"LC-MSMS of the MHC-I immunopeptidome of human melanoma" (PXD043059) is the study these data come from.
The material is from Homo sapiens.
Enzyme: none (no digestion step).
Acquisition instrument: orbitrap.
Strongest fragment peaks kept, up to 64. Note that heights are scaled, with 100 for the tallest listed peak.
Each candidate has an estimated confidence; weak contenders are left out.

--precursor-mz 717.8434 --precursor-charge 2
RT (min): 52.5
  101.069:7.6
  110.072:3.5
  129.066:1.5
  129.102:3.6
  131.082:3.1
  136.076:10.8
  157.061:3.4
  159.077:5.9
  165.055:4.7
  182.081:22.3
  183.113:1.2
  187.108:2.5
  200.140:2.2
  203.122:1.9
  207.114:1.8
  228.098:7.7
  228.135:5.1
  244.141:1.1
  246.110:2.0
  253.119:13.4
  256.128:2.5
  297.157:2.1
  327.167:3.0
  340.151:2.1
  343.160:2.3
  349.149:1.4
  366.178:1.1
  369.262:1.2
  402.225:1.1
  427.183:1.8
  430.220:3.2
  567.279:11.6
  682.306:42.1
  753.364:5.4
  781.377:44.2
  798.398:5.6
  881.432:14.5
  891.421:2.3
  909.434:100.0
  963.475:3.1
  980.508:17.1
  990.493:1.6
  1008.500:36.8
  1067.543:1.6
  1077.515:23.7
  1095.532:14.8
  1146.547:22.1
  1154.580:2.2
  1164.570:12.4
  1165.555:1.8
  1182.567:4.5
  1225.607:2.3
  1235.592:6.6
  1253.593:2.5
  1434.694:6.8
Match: RSWHDVQVSSAY (prob. 0.99)
Mass error: +2.4 ppm; Share of listed intensity explained: 78%; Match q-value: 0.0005; From protein: Tumor protein D54 (TPD52L2, O43399); Species: Homo sapiens; Order not shown by the fragments: R1-S2
What each peak is:
  101.069:7.6 ?
  110.072:3.5 immonium H
  129.066:1.5 ?
  129.102:3.6 ?
  131.082:3.1 int. SA-CO
  136.076:10.8 immonium Y
  157.061:3.4 ?
  159.077:5.9 int. SA
  165.055:4.7 ?
  182.081:22.3 y1
  183.113:1.2 ?
  187.108:2.5 int. VS
  200.140:2.2 int. VQ-CO
  203.122:1.9 ?
  207.114:1.8 ?
  228.098:7.7 int. SSA-H2O
  228.135:5.1 int. VQ
  244.141:1.1 b2
  246.110:2.0 int. SSA
  253.119:13.4 y2
  256.128:2.5 ?
  297.157:2.1 ?
  327.167:3.0 ?
  340.151:2.1 y3
  343.160:2.3 int. DVQ
  349.149:1.4 ?
  366.178:1.1 ?
  369.262:1.2 ?
  402.225:1.1 a3
  427.183:1.8 y4
  430.220:3.2 b3
  567.279:11.6 b4
  682.306:42.1 b5
  753.364:5.4 ?
  781.377:44.2 b6
  798.398:5.6 ?
  881.432:14.5 ?
  891.421:2.3 b7-H2O
  909.434:100.0 b7
  963.475:3.1 ?
  980.508:17.1 a8
  990.493:1.6 b8-H2O
  1008.500:36.8 b8
  1067.543:1.6 a9
  1077.515:23.7 b9-H2O
  1095.532:14.8 b9
  1146.547:22.1 ?
  1154.580:2.2 ?
  1164.570:12.4 ?
  1165.555:1.8 ?
  1182.567:4.5 b10
  1225.607:2.3 a11
  1235.592:6.6 b11-H2O
  1253.593:2.5 b11
  1434.694:6.8 ?